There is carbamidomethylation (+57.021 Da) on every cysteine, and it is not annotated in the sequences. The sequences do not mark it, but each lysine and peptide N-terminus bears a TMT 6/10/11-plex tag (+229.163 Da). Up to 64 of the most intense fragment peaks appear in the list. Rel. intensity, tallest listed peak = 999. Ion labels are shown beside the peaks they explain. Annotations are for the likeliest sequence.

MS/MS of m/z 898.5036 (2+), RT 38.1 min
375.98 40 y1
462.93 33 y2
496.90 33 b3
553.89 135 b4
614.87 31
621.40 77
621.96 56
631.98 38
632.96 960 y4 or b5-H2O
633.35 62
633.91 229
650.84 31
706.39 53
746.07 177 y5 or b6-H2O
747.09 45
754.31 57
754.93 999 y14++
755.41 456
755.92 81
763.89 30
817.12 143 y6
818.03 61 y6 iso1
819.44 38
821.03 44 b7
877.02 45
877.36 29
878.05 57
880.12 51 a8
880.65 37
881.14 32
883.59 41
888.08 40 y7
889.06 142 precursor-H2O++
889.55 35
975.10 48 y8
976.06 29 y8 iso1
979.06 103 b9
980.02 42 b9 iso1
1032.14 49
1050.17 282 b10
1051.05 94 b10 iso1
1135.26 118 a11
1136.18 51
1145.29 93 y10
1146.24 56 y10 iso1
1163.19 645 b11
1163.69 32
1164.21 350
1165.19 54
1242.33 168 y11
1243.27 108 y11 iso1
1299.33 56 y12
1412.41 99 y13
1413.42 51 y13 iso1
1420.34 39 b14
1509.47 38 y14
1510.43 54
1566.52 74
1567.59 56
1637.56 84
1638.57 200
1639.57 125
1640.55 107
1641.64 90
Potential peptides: {"GPP[+15.9949]GPP[+15.9949]GSAALP[+15.9949]GSK": 0.70, "anything else": 0.30}
Observed mass: 1794.993 Da

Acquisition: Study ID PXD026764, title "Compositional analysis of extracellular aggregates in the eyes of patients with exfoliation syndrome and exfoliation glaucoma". The biological material was derived from Homo sapiens. Capsules decellularized, lysed in SDS, S-trap trypsin digestion, TMT 11-plex labeling, pH 9 reversed-phase step elution by ACN percentage, then low-pH C18 nanoLC on Orbitrap Fusion with MS3 reporter detection. Cleaved with trypsin. Instrument: Orbitrap Fusion (fragmentation by CID). Fragments were measured at unit resolution, so match them within 0.5 m/z.